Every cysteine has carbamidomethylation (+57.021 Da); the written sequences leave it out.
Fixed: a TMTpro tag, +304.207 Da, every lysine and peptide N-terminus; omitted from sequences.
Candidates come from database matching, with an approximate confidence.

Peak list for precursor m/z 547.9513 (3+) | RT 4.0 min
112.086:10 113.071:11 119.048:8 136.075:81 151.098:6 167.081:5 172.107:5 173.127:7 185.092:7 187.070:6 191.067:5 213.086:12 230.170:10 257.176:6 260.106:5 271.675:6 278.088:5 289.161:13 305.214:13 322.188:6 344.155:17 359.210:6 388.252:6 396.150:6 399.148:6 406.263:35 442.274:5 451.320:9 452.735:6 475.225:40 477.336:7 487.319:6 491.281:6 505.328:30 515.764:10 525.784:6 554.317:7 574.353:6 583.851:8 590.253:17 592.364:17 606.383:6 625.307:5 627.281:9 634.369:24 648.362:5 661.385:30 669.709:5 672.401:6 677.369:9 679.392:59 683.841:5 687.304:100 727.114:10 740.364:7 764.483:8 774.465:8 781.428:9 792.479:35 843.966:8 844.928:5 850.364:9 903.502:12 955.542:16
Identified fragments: y3 +GGR at 289.16, y5 +GE at 475.23, y6 +D at 590.25, y7 +P at 687.30, y7 2+ at 344.16, y8 +Y at 850.36, b1 +T at 406.26, b2 +V at 505.33, b3 +S at 592.36, b4 +S at 679.39, b5 +L at 792.48, b6 +Y at 955.54, b2-H2O at 487.32, b3-H2O at 574.35, b4-H2O at 661.39, b5-H2O at 774.47, a2 at 477.34, a5 at 764.48, internal PD-CO at 185.09, internal GE at 187.07, internal PD at 213.09, internal PDGE at 399.15, Imm-R-NH3 at 112.09, Imm-Y at 136.08, tag ion at 305.21
Likeliest peptide: TVSSLYPDGEGGR
Confidence in the match: 99%
PTMs: only the fixed ones
Bond coverage: 9 of 12
Protein: Collagen alpha-1(XII) chain (COL12A1, Q99715)
Residues: 1822-1834
Taxon: Homo sapiens

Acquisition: Sampled organism(s): Homo sapiens. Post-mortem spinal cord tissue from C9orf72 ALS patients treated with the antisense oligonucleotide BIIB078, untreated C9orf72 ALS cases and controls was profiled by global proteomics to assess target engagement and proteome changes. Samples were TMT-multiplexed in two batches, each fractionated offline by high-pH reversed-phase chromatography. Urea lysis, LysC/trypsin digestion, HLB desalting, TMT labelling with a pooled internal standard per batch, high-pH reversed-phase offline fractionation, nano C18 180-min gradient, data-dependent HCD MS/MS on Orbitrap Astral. The sample: run type: fraction series; material: spinal cord tissue; extract: high-pH reversed-phase peptide fraction; fraction: 62. The digestion used trypsin. Instrument: Orbitrap Astral, HCD.